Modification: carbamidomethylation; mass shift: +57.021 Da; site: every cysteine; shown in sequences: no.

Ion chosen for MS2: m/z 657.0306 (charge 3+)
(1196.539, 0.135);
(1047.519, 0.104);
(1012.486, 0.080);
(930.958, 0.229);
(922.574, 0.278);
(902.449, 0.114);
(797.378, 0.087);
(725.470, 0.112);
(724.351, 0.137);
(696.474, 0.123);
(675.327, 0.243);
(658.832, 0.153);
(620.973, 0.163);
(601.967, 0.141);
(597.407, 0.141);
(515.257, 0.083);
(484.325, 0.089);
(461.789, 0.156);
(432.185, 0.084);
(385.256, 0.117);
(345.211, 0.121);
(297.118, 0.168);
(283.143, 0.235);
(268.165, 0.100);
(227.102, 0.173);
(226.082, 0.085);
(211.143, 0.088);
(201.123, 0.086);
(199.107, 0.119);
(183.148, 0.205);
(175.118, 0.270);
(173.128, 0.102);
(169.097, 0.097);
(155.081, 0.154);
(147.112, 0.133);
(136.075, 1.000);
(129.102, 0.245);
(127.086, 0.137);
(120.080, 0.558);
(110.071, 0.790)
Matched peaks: y1 +R at 175.118; y3 +PI at 385.256; y4 +V at 484.325; y5 +L at 597.407; y6 +V at 696.474; y8 +PE at 922.574; y8++ at 461.789; b2 +PA at 169.097; b3 +V at 268.165; b10 at 1047.519; b10-H2O++ at 515.257; H immonium at 110.071
Peptide: PAVIHENASQPEVLVPIR, probability 0.90
Elemental formula: C88H145N25O26; Calculated mass: 1968.0793 Da; Explained intensity: 31%; Bond coverage: 8 of 17; Protein match: SWI/SNF-related matrix-associated actin-dependent regulator of chromatin subfamily B member 1 (SMARCB1, Q12824); Position in protein: 173-190; Precursor neutral mass: 1968.070 Da; Order not fixed by the main ion series: P1-A2, I4-Q10, P11-E12, P16-I17

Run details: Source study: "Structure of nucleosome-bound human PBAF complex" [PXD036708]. Sample organism: Homo sapiens. Experimental condition: strain: Expi293F; material: purified recombinant PBAF complex bound to acetylated nucleosome; treatment: DSS cross-linking with ADP-BeF3. Digest: trypsin. Spectra were acquired by HCD fragmentation; the instrument was Q Exactive.